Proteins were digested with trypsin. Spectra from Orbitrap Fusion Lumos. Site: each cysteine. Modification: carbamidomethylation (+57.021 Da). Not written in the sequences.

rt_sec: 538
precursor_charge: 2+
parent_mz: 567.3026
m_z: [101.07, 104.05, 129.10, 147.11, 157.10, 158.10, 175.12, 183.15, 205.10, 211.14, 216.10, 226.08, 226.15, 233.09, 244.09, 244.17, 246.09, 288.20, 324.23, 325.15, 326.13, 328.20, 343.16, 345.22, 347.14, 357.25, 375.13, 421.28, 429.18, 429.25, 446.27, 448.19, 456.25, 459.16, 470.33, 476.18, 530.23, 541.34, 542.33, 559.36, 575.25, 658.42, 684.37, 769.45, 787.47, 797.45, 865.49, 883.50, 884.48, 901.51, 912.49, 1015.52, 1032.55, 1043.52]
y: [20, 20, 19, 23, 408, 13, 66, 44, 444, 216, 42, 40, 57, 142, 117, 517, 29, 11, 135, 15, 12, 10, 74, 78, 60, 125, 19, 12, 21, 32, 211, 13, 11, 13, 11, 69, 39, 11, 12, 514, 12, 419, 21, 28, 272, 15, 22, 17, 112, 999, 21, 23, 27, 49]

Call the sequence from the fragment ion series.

The precursor is at m/z 567.3026, its charge is 2+, and its neutral mass is 1132.591 Da.

We read the y series from the C-terminus, starting from water plus a proton (19.018):
y1 175.12: +156.10 = R
y2 288.20: +113.08 = L/I
y3 345.22: +57.02 = G
y4 446.27: +101.05 = T
y5 559.36: +113.09 = L/I
y6 658.42: +99.06 = V
y7 787.47: +129.05 = E
y8 901.51: +114.04 = N
y9 1032.55: +131.04 = M
Taking the last y ion from MH+ leaves 101.05 = T

b ladder as read from the N-terminus, with a proton (1.007) as the base:
b2 233.09: +232.08 = a gap that could be M + T
b3 347.14: +114.05 = N
b4 476.18: +129.04 = E
b5 575.25: +99.07 = V

Sequence matched: TMNEVITGIR (theoretical mass 1132.591 Da). These steps cannot tell L from I.

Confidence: very high
Peak annotations: imm M 104.05 | y1 175.12 | a2 205.10 | internal-NE-CO 216.10 | internal-NE-H2O 226.08 | b2 233.09 | internal-NE 244.09 | internal-MN 246.09 | y2 288.20 | internal-NEV-H2O 325.15 | y3-NH3 328.20 | internal-NEV 343.16 | y3 345.22 | b3 347.14 | internal-MNE 375.13 | y4-NH3 429.25 | y4 446.27 | a4 448.19 | internal-NEVI 456.25 | b4-NH3 459.16 | b4 476.18 | y5-H2O 541.34 | y5-NH3 542.33 | y5 559.36 | b5 575.25 | y6 658.42 | y7-H2O 769.45 | y7 787.47 | y8-H2O 883.50 | y8-NH3 884.48 | y8 901.51 | y9-NH3 1015.52 | y9 1032.55